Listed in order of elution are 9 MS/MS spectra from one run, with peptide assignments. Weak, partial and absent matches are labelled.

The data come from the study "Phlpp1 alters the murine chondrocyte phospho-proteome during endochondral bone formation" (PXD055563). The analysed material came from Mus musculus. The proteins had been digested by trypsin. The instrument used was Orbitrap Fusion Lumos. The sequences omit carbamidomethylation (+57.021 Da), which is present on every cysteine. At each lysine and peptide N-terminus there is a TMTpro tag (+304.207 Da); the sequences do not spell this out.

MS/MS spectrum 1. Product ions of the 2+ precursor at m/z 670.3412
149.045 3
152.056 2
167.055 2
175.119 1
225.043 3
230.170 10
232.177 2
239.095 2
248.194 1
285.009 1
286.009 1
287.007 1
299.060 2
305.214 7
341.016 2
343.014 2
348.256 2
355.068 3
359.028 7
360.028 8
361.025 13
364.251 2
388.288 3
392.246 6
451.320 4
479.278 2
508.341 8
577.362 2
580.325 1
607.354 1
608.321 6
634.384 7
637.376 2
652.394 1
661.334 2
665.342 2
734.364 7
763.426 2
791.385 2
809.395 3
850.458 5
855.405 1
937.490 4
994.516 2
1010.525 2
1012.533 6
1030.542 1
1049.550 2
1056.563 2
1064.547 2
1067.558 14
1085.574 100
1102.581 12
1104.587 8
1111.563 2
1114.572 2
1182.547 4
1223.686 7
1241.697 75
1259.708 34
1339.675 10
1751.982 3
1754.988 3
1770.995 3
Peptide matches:
1. SSEGS[Phospho]GK: 90%
Fragment matches: 1339.68 = precursor; 508.34 = y2; 305.21 = cleaved tag; 634.38 = y4-98; 734.36 = b5-98; 608.32 = b3; 392.25 = b1; 850.46 = y6-98; 451.32 = y1; 665.34 = b4; 577.36 = y3-98; 763.43 = y5-98; 479.28 = b2; 661.33 = precursor-18(2+); 791.39 = b6-98; 364.25 = a1; 580.33 = a3

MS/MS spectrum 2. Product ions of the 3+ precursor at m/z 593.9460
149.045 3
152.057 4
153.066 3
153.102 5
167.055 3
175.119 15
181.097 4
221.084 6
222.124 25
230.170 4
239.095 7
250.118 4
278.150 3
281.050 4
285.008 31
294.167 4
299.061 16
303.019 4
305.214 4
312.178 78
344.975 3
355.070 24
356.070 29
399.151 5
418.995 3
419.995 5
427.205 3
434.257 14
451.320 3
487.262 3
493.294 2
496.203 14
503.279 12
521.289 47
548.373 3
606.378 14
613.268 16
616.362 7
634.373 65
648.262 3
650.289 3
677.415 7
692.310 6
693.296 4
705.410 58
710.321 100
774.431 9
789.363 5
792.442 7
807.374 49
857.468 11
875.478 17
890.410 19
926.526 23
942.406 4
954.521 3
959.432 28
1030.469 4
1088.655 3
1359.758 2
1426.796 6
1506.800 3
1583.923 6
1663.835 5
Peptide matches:
1. ESLAST[Phospho]PPGEDHR: 99%
Fragment matches: 710.32 = y6; 312.18 = y2; 634.37 = b3; 705.41 = b4; 807.37 = y7; 521.29 = b2; 890.41 = y8-98; 875.48 = b6-98; 613.27 = y5; 175.12 = y1; 434.26 = b1; 606.38 = a3; 496.20 = internal PPGED; 503.28 = b2-18; 774.43 = b5-18; 792.44 = b5; 616.36 = b3-18; 677.42 = a4; 692.31 = y6-18; 789.36 = y7-18; 399.15 = internal PGED; 294.17 = y2-18; 693.30 = y6-17; 305.21 = cleaved tag; 427.21 = y3; 493.29 = a2

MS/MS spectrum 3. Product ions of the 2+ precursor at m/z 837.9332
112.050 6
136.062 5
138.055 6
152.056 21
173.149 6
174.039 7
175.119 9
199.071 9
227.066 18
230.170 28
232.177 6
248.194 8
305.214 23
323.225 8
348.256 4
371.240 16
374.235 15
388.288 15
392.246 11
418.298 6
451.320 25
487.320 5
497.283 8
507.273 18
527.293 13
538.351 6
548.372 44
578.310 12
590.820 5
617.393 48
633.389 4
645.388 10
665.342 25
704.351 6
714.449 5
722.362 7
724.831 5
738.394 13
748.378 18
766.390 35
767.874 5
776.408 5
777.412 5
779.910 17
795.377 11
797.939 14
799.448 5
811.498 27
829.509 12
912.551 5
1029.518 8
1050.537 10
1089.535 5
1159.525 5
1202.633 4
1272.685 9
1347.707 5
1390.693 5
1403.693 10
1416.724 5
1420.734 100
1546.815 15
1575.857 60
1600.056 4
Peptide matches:
1. SDASTPPS[Phospho]PK: 99%
Fragment matches: 617.39 = y3-98; 548.37 = y2; 766.39 = b5; 811.50 = y5-98; 451.32 = y1; 665.34 = b4; 305.21 = cleaved tag; 748.38 = b5-18; 507.27 = b2; 738.39 = a5; 578.31 = b3; 392.25 = b1; 1029.52 = b8-98; 912.55 = y6-98; 714.45 = y4-98

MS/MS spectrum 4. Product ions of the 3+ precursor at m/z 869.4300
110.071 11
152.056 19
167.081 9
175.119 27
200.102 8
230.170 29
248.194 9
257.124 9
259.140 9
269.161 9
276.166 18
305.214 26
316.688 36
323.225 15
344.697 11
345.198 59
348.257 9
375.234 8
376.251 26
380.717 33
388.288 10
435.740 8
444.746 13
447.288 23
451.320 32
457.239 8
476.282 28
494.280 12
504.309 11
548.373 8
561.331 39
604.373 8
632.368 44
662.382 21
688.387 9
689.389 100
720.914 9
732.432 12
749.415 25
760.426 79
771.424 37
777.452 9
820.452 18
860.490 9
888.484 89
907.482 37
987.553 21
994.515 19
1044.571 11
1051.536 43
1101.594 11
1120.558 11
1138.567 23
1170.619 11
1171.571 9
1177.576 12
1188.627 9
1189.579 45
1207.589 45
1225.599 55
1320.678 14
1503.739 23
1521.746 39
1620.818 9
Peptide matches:
1. AAGGAGAQVGGSIS[Phospho]SGSSASSVTVTR: 65%
2. AAGGAGAQVGGS[Phospho]ISSGSSASSVTVTR: 20%
3. AAGGAGAQVGGSISS[Phospho]GSSASSVTVTR: 10%
Same sequence; the site is what is uncertain.
Fragment matches under the best match: 689.39 = b6; 888.48 = b8; 760.43 = b7; 1207.59 = y13-98; 632.37 = b5; 1051.54 = y11; 561.33 = b4; 1521.75 = y17-98; 907.48 = y9; 476.28 = y4; 175.12 = y1; 376.25 = b1; 305.21 = cleaved tag; 749.42 = y7; 447.29 = b2; 1138.57 = y12; 987.55 = b9; 662.38 = y6; 994.52 = y10; 276.17 = y2; 820.45 = y8; 1320.68 = y14-98; 732.43 = a7; 504.31 = b3; 1101.59 = b11; 1170.62 = b12-18; 1120.56 = y12-18; 1044.57 = b10; 1620.82 = y18-98; 259.14 = y2-17; 348.26 = a1; 860.49 = a8; 257.12 = internal GAQ; 1188.63 = b12; 200.10 = internal AQ; 375.23 = y3; 604.37 = a5

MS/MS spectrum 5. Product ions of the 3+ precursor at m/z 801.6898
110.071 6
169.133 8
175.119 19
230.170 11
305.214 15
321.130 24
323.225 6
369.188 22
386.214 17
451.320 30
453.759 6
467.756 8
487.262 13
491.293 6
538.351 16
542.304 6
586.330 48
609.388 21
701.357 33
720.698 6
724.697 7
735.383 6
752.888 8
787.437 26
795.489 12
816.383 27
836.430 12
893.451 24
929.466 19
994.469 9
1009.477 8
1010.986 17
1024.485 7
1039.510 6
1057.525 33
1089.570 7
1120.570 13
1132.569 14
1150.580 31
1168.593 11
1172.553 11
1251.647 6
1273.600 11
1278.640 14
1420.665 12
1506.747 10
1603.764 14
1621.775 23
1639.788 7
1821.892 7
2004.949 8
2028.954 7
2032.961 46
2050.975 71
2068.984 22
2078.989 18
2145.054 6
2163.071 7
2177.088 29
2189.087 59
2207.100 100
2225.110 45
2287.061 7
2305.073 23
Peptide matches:
1. S[Phospho]RTSS[Phospho]FTDQLDDVTPNR: 30%
2. S[Phospho]RTS[Phospho]SFTDQLDDVTPNR: 25%
3. SRTS[Phospho]S[Phospho]FTDQLDDVTPNR: 15%
4. S[Phospho]RT[Phospho]SSFTDQLDDVTPNR: 10%
5. another sequence or form: 20%
Same sequence; the site is what is uncertain.
Fragment matches under the best match: 586.33 = y5; 1057.53 = y9; 701.36 = y6; 369.19 = y3-17; 929.47 = y8; 175.12 = y1; 386.21 = y3; 305.21 = cleaved tag; 487.26 = y4; 1420.67 = y12; 1273.60 = y11; 1172.55 = y10; 1039.51 = y9-18

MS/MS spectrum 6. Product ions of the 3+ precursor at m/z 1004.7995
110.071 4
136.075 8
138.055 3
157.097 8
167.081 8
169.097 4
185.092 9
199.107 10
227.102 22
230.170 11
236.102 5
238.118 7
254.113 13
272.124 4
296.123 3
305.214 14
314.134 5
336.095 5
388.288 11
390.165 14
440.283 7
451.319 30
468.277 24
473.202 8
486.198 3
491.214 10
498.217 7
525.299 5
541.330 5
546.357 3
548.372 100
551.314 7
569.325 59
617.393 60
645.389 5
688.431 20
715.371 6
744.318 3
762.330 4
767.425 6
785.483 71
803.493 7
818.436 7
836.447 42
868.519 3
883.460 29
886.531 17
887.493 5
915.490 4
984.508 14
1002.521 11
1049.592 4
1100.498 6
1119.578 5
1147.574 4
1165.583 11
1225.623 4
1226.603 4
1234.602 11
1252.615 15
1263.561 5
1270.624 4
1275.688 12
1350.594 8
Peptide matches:
1. YTPTS[Phospho]PSYSPSSPEYTPAS[Phospho]PK: 98%
Fragment matches: 548.37 = y2; 785.48 = y5-98; 617.39 = y3-98; 569.33 = b2; 836.45 = b5-98; 451.32 = y1; 883.46 = y5; 468.28 = b1; 227.10 = internal PE; 688.43 = y4-98; 886.53 = y6-98; 984.51 = y6; 305.21 = cleaved tag; 390.17 = internal PEY; 254.11 = internal SPS-18; 1275.69 = y9-98; 199.11 = internal TP; 491.21 = internal PEYT; 185.09 = internal PS; 167.08 = internal PS-18; 157.10 = internal PS-28; 136.08 = imm. Y; 1350.59 = b9-18; 440.28 = a1; 551.31 = b2-18; 498.22 = internal PSSPE; 1100.50 = b7-18; 767.43 = b4; 715.37 = y3; 525.30 = y7-98(2+); 336.10 = internal PAS[Phospho]; 314.13 = internal SPE; 1263.56 = b8-18; 541.33 = a2; 272.12 = internal SPS; 169.10 = internal PA; 1049.59 = y7-98; 1147.57 = y7; 1270.62 = b9-98; 296.12 = internal SPE-18

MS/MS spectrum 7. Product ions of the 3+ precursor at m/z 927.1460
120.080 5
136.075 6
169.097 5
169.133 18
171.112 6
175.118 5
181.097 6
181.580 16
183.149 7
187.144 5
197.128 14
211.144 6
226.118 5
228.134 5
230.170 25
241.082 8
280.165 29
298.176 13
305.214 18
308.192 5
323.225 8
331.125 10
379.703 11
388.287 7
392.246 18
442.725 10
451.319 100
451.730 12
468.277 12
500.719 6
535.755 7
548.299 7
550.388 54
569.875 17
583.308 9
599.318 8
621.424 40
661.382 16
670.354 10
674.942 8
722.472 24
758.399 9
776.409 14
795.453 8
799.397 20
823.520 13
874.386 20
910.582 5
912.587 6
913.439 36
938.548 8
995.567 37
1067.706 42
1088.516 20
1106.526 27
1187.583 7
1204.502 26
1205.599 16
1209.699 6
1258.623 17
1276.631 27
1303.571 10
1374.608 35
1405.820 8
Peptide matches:
1. SSS[Phospho]LDSGADVAPVTLGDTTAVK: 60%
2. SS[Phospho]SLDSGADVAPVTLGDTTAVK: 35%
Same sequence; the site is what is uncertain.
Fragment matches under the best match: 451.32 = y1; 550.39 = y2; 621.42 = y3; 995.57 = y7; 1374.61 = b11; 280.17 = internal PVT-18; 1106.53 = b9-98; 1276.63 = b11-98; 1204.50 = b9; 722.47 = y4; 874.39 = b5; 169.13 = internal PV-28; 392.25 = b1; 305.21 = cleaved tag; 1205.60 = b10-98; 661.38 = b4-98; 776.41 = b5-98; 197.13 = internal PV; 298.18 = internal PVT; 823.52 = y5; 468.28 = internal PVTLG; 331.13 = internal DSGA; 1303.57 = b10; 583.31 = internal PVTLGD; 1405.82 = y11; 938.55 = y6; 548.30 = b3-98; 1209.70 = y9; 171.11 = internal VA; 169.10 = internal AP

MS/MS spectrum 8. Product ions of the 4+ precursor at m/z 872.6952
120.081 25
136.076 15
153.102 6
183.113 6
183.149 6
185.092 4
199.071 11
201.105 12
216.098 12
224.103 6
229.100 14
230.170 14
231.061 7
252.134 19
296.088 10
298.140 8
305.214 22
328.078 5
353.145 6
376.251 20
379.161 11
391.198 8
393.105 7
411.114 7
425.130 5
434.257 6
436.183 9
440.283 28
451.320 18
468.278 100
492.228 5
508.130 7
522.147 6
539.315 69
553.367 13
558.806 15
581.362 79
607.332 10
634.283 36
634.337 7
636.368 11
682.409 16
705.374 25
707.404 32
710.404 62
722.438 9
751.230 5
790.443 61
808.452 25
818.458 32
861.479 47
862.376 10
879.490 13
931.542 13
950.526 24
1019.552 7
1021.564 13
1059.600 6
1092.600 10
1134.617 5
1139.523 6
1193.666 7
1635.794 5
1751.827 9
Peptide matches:
1. EAEALLQSM[Oxidation]GLTTDSPIVPPPMS[Phospho]PSSK: 80%
2. EAEALLQSM[Oxidation]GLTTDS[Phospho]PIVPPPMSPSSK: 5%
3. another sequence or form: 15%
Same sequence; the site is what is uncertain.
Fragment matches under the best match: 818.46 = b5; 705.37 = b4; 305.21 = cleaved tag; 451.32 = y1; 558.81 = y8-98(2+); 931.54 = b6; 607.33 = y9-98(2+); 722.44 = y4; 1019.55 = y7-98; 634.34 = b3; 434.26 = b1; 1059.60 = b7

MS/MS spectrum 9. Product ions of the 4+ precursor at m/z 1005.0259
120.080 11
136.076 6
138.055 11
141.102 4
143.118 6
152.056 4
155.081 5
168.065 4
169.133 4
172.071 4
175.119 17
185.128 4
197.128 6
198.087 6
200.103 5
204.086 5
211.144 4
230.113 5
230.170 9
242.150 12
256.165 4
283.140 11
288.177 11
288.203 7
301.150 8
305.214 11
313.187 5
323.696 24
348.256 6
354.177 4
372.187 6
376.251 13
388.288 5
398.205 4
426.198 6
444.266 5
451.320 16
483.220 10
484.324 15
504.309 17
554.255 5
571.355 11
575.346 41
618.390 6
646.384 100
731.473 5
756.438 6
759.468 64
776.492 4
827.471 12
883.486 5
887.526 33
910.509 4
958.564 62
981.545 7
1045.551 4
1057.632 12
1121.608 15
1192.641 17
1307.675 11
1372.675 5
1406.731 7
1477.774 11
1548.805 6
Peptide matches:
1. AQAALQAVNSVQSGNLALAASAAAVDAGM[Oxidation]AM[Oxidation]AGQSPVLR: 90%
Fragment matches: 646.38 = b4; 759.47 = b5; 958.56 = b7; 575.35 = b3; 887.53 = b6; 504.31 = b2; 175.12 = y1; 484.32 = y4; 376.25 = b1; 1057.63 = b8; 827.47 = y8; 242.15 = internal LQ; 283.14 = internal VNS-18; 571.36 = y5; 305.21 = cleaved tag; 301.15 = internal VNS; 981.55 = y10-64; 288.20 = y2; 372.19 = internal AVNS; 348.26 = a1; 756.44 = y7; 197.13 = internal PV; 618.39 = a4; 200.10 = internal QA; 313.19 = internal ALQ; 230.11 = internal AAS; 731.47 = a5; 169.13 = internal PV-28; 185.13 = internal AL; 1045.55 = y10; 910.51 = y9-64; 256.17 = internal AAL; 172.07 = internal GN